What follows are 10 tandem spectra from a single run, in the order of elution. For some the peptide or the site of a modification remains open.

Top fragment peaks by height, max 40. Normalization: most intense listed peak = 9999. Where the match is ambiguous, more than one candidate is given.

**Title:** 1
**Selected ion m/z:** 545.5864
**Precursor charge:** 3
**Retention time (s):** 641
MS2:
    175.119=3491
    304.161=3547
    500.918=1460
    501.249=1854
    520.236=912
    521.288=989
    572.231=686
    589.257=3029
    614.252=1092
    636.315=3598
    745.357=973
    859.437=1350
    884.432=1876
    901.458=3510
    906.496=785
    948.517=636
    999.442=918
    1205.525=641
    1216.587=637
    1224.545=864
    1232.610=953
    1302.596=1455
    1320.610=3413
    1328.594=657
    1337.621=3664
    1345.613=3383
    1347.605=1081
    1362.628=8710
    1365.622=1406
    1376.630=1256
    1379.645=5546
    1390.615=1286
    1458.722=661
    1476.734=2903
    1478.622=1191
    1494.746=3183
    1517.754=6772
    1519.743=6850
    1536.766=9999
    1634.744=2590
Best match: [TMTpro]-SEDRRS[Phospho]SEER
How sure: 0.90
Competing matches: [TMTpro]-SEDRRSS[Phospho]EER 0.05
Mods: a TMTpro tag on the N-terminus and phosphorylation on S6 | Calculated mass: 1633.7382 Da | Precursor mass error: -0.5 ppm | Bond coverage: 6 of 9 | Species: Mus musculus
Peak identities for the first candidate: b3 (636.32) | y2 (304.16) | y7-H3PO4 (901.46) | y1 (175.12) | y5-H3PO4 (589.26) | precursor (1634.74) | b2 (521.29) | y6-H3PO4 (745.36) | y7 (999.44) | y4 (520.24) | b5 (948.52)

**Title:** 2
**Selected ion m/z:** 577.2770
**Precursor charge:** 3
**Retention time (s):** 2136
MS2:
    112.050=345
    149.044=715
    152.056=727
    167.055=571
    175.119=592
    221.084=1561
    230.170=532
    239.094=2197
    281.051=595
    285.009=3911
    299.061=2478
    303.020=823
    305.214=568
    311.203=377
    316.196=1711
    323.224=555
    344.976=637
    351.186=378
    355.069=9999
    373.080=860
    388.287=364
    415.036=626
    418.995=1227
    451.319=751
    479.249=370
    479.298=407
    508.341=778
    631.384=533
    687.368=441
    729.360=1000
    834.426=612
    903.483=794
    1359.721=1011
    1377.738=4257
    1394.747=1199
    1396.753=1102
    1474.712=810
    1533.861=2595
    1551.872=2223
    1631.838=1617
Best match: [TMTpro]-SRT[Phospho]PS[Phospho]NDGK[TMTpro]
How sure: 0.55
Competing matches: [TMTpro]-S[Phospho]RTPS[Phospho]NDGK[TMTpro] 0.35
Species: Mus musculus
Peak identities for the first candidate: b3-H3PO4²⁺ (316.20) | b3 (729.36) | y6-H3PO4 (903.48) | y2 (508.34) | y1 (451.32) | cleaved tag (305.21) | b3-H3PO4 (631.38)

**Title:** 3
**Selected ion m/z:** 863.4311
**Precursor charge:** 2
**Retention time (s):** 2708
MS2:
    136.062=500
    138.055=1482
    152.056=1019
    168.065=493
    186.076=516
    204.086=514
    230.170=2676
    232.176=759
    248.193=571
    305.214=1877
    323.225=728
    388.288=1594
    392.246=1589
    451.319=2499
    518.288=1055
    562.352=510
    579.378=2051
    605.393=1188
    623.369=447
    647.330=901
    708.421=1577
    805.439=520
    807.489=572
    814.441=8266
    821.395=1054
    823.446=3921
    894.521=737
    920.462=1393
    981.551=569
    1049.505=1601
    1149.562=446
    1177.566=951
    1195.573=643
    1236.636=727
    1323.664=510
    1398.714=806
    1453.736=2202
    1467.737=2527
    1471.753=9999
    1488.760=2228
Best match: [TMTpro]-SGS[Phospho]ESSVEQK[TMTpro]
How sure: 0.98
Mods: a TMTpro tag on the N-terminus, phosphorylation on S3 and a TMTpro tag on K10 | Calculated mass: 1724.8479 Da | Precursor mass error: -0.1 ppm | Bond coverage: 7 of 9 | Species: Mus musculus
Peak identities: precursor-H3PO4²⁺ (814.44) | y1 (451.32) | y2 (579.38) | cleaved tag (305.21) | b8-H3PO4 (1049.51) | b1 (392.25) | y3 (708.42) | b7-H3PO4 (920.46) | b3-H3PO4 (518.29) | b6-H3PO4 (821.40) | b9-H3PO4 (1177.57) | b4-H3PO4 (647.33) | y5 (894.52) | y9-H3PO4 (1236.64) | y4 (807.49) | y6 (981.55) | y2-NH3 (562.35)

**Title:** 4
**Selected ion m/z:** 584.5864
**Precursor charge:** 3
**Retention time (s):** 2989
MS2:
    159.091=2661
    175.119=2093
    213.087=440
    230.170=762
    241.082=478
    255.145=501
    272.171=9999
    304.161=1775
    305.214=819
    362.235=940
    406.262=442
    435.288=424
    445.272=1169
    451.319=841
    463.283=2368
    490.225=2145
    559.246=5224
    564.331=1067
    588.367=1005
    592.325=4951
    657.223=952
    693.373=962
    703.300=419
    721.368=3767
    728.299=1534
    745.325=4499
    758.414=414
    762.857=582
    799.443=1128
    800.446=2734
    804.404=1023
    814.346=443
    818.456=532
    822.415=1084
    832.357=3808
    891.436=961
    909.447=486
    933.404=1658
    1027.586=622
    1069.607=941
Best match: [TMTpro]-GTEETSWS[Phospho]GEER
How sure: 0.99
Mods: a TMTpro tag on the N-terminus and phosphorylation on S8 | Calculated mass: 1750.7372 Da | Precursor mass error: +0.1 ppm | Bond coverage: 10 of 11 | Species: Mus musculus
Peak identities: y5-H3PO4 (559.25) | b3 (592.33) | y6-H3PO4 (745.33) | y7-H3PO4 (832.36) | b4 (721.37) | immonium W (159.09) | b2 (463.28) | y4 (490.23) | y1 (175.12) | y2 (304.16) | y8-H3PO4 (933.40) | b2-H2O (445.27) | b5 (822.42) | a3 (564.33) | b5-H2O (804.40) | a4 (693.37) | b6-H2O (891.44) | y5 (657.22) | b1 (362.24) | cleaved tag (305.21) | b6 (909.45) | a2 (435.29)

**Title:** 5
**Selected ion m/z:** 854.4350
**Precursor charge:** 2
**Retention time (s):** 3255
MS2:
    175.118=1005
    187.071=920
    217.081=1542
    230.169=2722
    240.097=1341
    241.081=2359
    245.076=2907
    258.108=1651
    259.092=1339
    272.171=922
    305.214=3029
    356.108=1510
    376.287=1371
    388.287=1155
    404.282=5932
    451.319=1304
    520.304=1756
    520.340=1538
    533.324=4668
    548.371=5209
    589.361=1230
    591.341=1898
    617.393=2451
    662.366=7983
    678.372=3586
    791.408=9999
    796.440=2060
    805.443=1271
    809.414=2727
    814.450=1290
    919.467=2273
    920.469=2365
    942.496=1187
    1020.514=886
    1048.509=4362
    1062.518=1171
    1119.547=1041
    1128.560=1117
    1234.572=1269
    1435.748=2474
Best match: [TMTpro]-SGAASMPSS[Phospho]PK[TMTpro]
How sure: 0.90
Competing matches: [TMTpro]-SGAASMPS[Phospho]SPK[TMTpro] 0.05
Mods: a TMTpro tag on the N-terminus, phosphorylation on S9 and a TMTpro tag on K11 | Calculated mass: 1706.8560 Da | Precursor mass error: -0.3 ppm | Bond coverage: 6 of 10 | Species: Mus musculus
Peak identities for the first candidate: b6-H2O (791.41) | y2 (548.37) | b5 (678.37) | cleaved tag (305.21) | b6 (809.41) | y3-H3PO4 (617.39) | b4 (591.34) | b3 (520.30) | y1 (451.32) | precursor-H3PO4²⁺ (805.44) | b9-H3PO4 (1062.52)

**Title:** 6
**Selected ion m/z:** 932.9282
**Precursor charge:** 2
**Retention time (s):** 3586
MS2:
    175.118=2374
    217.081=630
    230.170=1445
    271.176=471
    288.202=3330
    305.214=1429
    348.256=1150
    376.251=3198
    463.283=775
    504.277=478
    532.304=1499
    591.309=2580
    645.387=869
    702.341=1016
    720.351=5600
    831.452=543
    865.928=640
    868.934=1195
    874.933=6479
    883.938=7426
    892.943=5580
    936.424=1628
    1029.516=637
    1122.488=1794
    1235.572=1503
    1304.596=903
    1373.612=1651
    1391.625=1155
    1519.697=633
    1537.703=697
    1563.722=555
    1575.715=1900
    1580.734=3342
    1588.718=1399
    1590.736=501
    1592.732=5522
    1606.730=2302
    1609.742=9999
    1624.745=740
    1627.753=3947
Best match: [TMTpro]-ASS[Phospho]LGETDESSELR
How sure: 0.99
Mods: a TMTpro tag on the N-terminus and phosphorylation on S3 | Calculated mass: 1863.8424 Da | Precursor mass error: -0.3 ppm | Bond coverage: 10 of 13 | Species: Mus musculus
Peak identities: precursor-H3PO4²⁺ (883.94) | y6 (720.35) | y2 (288.20) | b1 (376.25) | y5 (591.31) | y1 (175.12) | y10 (1122.49) | y8 (936.42) | y11 (1235.57) | b3-H3PO4 (532.30) | cleaved tag (305.21) | y13-H3PO4 (1391.63) | a1 (348.26) | y6-H2O (702.34) | y12-H3PO4 (1304.60) | b4-H3PO4 (645.39) | b2 (463.28) | int TD (217.08) | b6-H3PO4 (831.45) | y4 (504.28) | y2-NH3 (271.18)

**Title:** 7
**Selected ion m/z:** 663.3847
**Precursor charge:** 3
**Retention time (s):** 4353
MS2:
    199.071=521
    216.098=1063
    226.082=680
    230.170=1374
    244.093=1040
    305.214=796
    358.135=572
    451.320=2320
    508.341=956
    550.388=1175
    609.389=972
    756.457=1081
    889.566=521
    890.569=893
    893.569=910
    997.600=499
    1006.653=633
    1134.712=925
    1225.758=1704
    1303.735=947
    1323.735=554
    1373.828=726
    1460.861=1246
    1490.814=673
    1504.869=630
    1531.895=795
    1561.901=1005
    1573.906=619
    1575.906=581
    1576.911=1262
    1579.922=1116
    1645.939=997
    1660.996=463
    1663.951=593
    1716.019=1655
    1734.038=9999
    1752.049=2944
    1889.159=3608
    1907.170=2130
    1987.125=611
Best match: [TMTpro]-SK[TMTpro]S[Phospho]LQFTGK[TMTpro]
How sure: 0.65
Competing matches: [TMTpro]-S[Phospho]K[TMTpro]SLQFTGK[TMTpro] 0.30
Species: Mus musculus
Peak identities for the first candidate: y1 (451.32) | y4 (756.46) | y3 (609.39) | y2 (508.34) | b5-H3PO4 (1134.71) | b3-H3PO4 (893.57) | cleaved tag (305.21) | b4-H3PO4 (1006.65) | y6 (997.60)

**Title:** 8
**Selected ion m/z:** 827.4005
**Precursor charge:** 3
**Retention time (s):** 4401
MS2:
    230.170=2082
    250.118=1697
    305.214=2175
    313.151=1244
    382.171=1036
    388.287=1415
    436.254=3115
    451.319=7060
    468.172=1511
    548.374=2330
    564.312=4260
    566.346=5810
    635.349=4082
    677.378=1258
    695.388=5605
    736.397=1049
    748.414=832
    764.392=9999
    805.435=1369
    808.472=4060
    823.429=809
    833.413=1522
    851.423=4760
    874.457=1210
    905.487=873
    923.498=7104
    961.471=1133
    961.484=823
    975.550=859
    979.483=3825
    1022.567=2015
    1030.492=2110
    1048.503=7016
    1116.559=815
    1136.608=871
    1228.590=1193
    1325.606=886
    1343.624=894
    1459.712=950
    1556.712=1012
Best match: [TMTpro]-MQAESQS[Phospho]PTNVDLEDK[TMTpro]
How sure: 0.95
Mods: a TMTpro tag on the N-terminus, phosphorylation on S7 and a TMTpro tag on K16 | Calculated mass: 2479.1799 Da | Precursor mass error: -0.1 ppm | Bond coverage: 13 of 15 | Species: Mus musculus
Peak identities: b4 (764.39) | y5 (923.50) | y1 (451.32) | b7-H3PO4 (1048.50) | y2 (566.35) | y3 (695.39) | b5 (851.42) | b2 (564.31) | b3 (635.35) | y4 (808.47) | b6 (979.48) | b1 (436.25) | cleaved tag (305.21) | y6 (1022.57) | b5-H2O (833.41) | y3-H2O (677.38) | int PTN (313.15) | b6-H2O (961.47) | a4 (736.40) | b11-H3PO4 (1459.71) | y5-H2O (905.49) | y7 (1136.61) | a5 (823.43)

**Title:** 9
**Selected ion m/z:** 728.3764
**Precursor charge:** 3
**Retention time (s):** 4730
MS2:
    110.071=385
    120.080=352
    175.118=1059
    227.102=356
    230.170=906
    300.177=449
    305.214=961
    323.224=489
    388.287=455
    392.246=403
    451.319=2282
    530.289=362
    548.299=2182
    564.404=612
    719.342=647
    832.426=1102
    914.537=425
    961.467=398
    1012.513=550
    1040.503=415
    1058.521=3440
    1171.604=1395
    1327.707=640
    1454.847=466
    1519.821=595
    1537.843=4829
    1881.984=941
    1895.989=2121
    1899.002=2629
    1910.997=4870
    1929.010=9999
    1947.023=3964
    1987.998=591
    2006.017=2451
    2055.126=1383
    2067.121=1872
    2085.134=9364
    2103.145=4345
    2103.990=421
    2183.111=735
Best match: [TMTpro]-SSS[Phospho]PIRLPEISGGQTNR
How sure: 0.85
Competing matches: [TMTpro]-SS[Phospho]SPIRLPEISGGQTNR 0.10
Mods: a TMTpro tag on the N-terminus and phosphorylation on S3 | Calculated mass: 2182.1068 Da | Precursor mass error: +0.3 ppm | Bond coverage: 9 of 16 | Species: Mus musculus
Peak identities for the first candidate: y14 (1537.84) | y10 (1058.52) | b3-H3PO4 (548.30) | y11 (1171.60) | y8 (832.43) | y1 (175.12) | cleaved tag (305.21) | precursor (2183.11) | y7 (719.34) | y12 (1327.71) | y14-H2O (1519.82) | b6 (1012.51) | b6-H3PO4 (914.54) | y10-H2O (1040.50) | b1 (392.25) | y9 (961.47)

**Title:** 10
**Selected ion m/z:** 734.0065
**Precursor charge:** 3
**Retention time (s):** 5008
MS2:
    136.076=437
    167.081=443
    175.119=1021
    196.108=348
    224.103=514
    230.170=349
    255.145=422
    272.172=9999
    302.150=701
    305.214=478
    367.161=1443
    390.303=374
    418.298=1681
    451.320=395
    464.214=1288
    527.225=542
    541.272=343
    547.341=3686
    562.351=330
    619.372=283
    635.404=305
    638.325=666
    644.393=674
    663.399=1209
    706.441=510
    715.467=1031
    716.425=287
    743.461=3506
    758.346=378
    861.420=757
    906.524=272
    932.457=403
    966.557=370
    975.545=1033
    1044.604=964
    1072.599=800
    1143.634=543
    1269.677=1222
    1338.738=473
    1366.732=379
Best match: [TMTpro]-LEPVYS[Phospho]PAGS[Phospho]PPPGDPR
How sure: 0.99
Mods: a TMTpro tag on the N-terminus, phosphorylation on S6 and phosphorylation on S10 | Calculated mass: 2198.9975 Da | Precursor mass error: +0.1 ppm | Bond coverage: 9 of 16 | Species: Mus musculus
Peak identities: y2 (272.17) | b2 (547.34) | b4 (743.46) | b1 (418.30) | int PPGD (367.16) | int PPPGD (464.21) | b6-H3PO4 (975.55) | a4 (715.47) | y1 (175.12) | b7-H3PO4 (1072.60) | y9-H3PO4 (861.42) | b3 (644.39) | y6 (638.33) | b8-H3PO4 (1143.63) | cleaved tag (305.21) | immonium Y (136.08) | y2-NH3 (255.15) | y10-H3PO4 (932.46) | a1 (390.30) | y5 (541.27) | b5 (906.52)

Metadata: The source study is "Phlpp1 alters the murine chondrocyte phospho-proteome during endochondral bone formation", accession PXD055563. The sample is from Mus musculus. Experimental condition: material: chondrocytes; extract: phosphopeptide enriched (Fe-NTA); fraction: 11. Proteins were subjected to digestion with trypsin. The experiment used Orbitrap Fusion Lumos as its mass spectrometer.